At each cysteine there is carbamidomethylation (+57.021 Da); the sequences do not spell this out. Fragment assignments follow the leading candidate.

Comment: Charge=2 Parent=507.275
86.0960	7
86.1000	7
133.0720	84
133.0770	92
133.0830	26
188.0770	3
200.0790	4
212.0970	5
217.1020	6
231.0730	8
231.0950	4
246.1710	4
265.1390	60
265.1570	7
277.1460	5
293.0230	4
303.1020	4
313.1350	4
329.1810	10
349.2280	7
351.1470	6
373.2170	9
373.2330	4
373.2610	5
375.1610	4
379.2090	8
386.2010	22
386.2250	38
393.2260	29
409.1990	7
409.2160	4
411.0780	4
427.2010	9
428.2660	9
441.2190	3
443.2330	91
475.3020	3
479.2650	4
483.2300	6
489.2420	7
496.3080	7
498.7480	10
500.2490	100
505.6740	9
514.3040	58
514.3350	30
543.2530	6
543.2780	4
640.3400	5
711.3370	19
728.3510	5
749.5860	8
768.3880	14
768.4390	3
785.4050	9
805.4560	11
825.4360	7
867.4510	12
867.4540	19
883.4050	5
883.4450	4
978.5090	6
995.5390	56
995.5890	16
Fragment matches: immonium L/I 86.0960; y6++ 393.2260; b4-NH3 483.2300; b4 500.2490; y4 514.3040; b6 711.3370; b7 867.4510; y7-NH3 883.4450
ID: LDRDPNRK
Confidence in the match: 90%
Mods: none; Chemical formula: C41H72N16O14; Intensity explained: 22%; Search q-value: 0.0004; Protein: Small ribosomal subunit protein uS4 (rpsD, A0A423UTC8); Location: 180-187; Observed mass: 1012.535 Da; Order taken from the database: L1-D2, R3-D4, P5-N6

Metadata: The biological material was derived from Streptomyces globisporus. Conditions of this sample: material: mycelium; setting: rhizosphere isolate of wild medicinal plants; medium: ISP-4 broth; time: 3 days growth; extract: intracellular proteins, tryptic digest. Protein cleavage by trypsin. Data acquired on TripleTOF 5600.